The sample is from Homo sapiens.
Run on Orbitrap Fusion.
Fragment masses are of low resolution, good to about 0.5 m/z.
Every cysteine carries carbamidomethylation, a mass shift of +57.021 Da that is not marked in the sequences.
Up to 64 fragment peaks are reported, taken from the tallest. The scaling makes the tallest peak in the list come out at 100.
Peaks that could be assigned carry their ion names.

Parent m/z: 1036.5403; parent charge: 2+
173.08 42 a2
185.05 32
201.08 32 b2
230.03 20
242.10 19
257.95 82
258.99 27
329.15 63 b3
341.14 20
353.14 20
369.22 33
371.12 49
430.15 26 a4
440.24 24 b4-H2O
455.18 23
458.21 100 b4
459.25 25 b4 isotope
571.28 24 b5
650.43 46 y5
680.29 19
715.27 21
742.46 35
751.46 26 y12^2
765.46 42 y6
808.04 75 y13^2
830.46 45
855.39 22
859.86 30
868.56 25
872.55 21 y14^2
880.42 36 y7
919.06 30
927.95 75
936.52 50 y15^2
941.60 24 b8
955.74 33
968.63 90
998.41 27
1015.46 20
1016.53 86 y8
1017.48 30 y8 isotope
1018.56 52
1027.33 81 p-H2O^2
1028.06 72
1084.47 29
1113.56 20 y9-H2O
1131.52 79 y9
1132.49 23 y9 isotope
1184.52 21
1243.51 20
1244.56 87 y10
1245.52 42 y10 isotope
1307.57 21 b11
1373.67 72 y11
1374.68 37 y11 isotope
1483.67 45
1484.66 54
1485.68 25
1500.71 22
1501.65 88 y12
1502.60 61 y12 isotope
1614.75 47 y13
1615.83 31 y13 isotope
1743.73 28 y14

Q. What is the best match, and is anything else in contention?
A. SIQEIQELDK(+8)DDESLR(+10)K(+8) (0.99)

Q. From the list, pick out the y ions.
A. y5, y6, y7, y8, y9, y10, y11, y12, y13, y14 and y15.